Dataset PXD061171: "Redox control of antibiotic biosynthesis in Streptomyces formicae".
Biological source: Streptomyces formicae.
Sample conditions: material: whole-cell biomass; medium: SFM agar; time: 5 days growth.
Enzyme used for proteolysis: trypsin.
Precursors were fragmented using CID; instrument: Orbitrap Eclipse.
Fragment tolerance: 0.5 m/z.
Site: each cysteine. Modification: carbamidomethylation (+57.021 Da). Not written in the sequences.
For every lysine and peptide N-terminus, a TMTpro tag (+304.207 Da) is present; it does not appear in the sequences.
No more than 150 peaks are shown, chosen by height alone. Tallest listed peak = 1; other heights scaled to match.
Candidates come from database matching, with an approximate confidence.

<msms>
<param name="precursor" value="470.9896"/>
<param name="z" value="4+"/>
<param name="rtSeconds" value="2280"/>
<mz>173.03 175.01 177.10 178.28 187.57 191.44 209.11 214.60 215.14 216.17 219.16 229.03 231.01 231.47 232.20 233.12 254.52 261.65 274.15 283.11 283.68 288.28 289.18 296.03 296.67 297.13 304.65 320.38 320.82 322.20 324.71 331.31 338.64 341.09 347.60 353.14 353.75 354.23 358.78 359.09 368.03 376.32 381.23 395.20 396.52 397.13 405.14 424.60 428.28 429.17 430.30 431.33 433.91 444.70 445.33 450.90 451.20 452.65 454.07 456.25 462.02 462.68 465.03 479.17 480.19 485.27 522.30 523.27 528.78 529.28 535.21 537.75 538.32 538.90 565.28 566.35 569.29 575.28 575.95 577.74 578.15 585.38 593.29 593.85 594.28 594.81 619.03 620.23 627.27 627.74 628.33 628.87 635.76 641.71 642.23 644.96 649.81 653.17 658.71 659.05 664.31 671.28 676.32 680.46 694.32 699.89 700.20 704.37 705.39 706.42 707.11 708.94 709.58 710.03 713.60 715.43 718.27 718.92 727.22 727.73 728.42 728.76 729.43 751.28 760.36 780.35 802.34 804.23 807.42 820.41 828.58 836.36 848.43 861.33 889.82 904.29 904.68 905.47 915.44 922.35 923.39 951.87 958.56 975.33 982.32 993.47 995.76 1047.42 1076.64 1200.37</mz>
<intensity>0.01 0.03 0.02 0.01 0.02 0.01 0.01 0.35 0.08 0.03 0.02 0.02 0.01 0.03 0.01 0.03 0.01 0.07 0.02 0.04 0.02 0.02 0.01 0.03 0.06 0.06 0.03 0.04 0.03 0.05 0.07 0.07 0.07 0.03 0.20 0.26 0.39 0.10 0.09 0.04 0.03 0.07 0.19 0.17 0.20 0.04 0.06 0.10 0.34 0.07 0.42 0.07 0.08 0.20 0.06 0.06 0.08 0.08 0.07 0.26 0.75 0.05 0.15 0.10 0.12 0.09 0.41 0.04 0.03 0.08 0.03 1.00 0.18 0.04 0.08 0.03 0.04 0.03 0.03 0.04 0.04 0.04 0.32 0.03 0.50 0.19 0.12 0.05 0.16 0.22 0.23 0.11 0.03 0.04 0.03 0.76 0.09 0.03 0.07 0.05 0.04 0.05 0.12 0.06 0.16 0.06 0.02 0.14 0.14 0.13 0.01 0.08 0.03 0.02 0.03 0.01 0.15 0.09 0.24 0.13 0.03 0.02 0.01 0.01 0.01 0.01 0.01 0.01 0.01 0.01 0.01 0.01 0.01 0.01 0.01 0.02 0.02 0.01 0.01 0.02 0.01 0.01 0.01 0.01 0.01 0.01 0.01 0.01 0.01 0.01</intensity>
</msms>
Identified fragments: 537.75 = y10²⁺, 644.96 = y12²⁺, 462.02 = b6²⁺, 594.28 = y11²⁺, 430.30 = y12³⁺, 522.30 = b2, 214.60 = y4²⁺, 428.28 = y4, 593.29 = b3, 727.22 = b11²⁺, 444.70 = y8²⁺, 396.52 = y11³⁺, 694.32 = b4, 480.19 = y9²⁺, 676.32 = b4-H2O, 649.81 = b10-H2O²⁺, 485.27 = b11³⁺, 708.94 = y14²⁺, 331.31 = y3, 429.17 = y4+i, 376.32 = y7²⁺, 523.27 = b2+i, 575.28 = b3-H2O
Sequences that fit:
#1 CGATLDAHADHPGVR, probability 99%
Modified residues: only the fixed ones
Precursor error: +0.5 ppm
Organism: Streptomyces formicae
Order taken from the database: A9-H11, G13-R15